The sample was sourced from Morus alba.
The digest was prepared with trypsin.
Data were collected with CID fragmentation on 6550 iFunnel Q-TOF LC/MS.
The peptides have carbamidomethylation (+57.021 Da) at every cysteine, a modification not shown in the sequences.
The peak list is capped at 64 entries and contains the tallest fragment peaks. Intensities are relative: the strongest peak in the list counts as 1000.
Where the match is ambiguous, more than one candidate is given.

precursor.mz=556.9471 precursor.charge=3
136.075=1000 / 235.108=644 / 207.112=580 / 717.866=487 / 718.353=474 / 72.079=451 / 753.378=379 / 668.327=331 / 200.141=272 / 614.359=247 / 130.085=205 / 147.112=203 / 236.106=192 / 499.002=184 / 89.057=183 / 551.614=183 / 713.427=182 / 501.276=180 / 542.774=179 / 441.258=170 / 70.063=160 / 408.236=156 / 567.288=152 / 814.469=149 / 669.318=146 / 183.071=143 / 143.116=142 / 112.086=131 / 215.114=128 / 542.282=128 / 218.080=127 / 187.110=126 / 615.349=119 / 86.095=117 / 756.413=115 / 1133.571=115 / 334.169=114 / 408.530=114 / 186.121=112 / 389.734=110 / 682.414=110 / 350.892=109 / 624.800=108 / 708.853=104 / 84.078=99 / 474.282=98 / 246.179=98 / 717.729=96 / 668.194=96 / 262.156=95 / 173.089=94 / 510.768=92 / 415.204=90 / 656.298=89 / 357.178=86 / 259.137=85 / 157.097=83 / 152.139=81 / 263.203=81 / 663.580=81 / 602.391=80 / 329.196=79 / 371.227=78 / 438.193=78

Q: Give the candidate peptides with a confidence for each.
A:
  YAVSDGFDPDKDLVK	90%

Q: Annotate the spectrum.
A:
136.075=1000 imm(Y) / 235.108=644 b(2) / 207.112=580 a(2) / 717.866=487 y(13)++ / 718.353=474 n/a / 72.079=451 imm(V) / 753.378=379 y(14)++ / 668.327=331 y(12)++ / 200.141=272 n/a / 614.359=247 n/a / 130.085=205 y(1)-NH3 / 147.112=203 y(1) / 236.106=192 n/a / 499.002=184 n/a / 89.057=183 n/a / 551.614=183 n/a / 713.427=182 n/a / 501.276=180 n/a / 542.774=179 n/a / 441.258=170 n/a / 70.063=160 imm(P) / 408.236=156 n/a / 567.288=152 y(10)++ / 814.469=149 y(7) / 669.318=146 n/a / 183.071=143 n/a / 143.116=142 n/a / 112.086=131 n/a / 215.114=128 n/a / 542.282=128 n/a / 218.080=127 n/a / 187.110=126 n/a / 615.349=119 n/a / 86.095=117 imm(L/I) / 756.413=115 n/a / 1133.571=115 y(10) / 334.169=114 n/a / 408.530=114 n/a / 186.121=112 n/a / 389.734=110 n/a / 682.414=110 n/a / 350.892=109 n/a / 624.800=108 y(11)++ / 708.853=104 y(13)-H2O++ / 84.078=99 n/a / 474.282=98 n/a / 246.179=98 y(2) / 717.729=96 n/a / 668.194=96 n/a / 262.156=95 n/a / 173.089=94 n/a / 510.768=92 n/a / 415.204=90 n/a / 656.298=89 n/a / 357.178=86 n/a / 259.137=85 n/a / 157.097=83 n/a / 152.139=81 n/a / 263.203=81 n/a / 663.580=81 n/a / 602.391=80 y(5) / 329.196=79 n/a / 371.227=78 n/a / 438.193=78 n/a

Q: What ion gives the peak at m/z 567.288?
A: The ion observed at m/z 567.288 is y(10)++. It represents the last 10 residues (GFDPDKDLVK), charge 2+.

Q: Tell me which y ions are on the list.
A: y1, y2, y5, y7, y10, y11, y12, y13 and y14.

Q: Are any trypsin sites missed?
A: 1 missed, following K11.

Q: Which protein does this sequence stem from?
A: 4-hydroxy-3-methylbut-2-enyl diphosphate reductase (A0A0M4K5E2), residues 286 to 300; it is shared, with other genes numbering 2.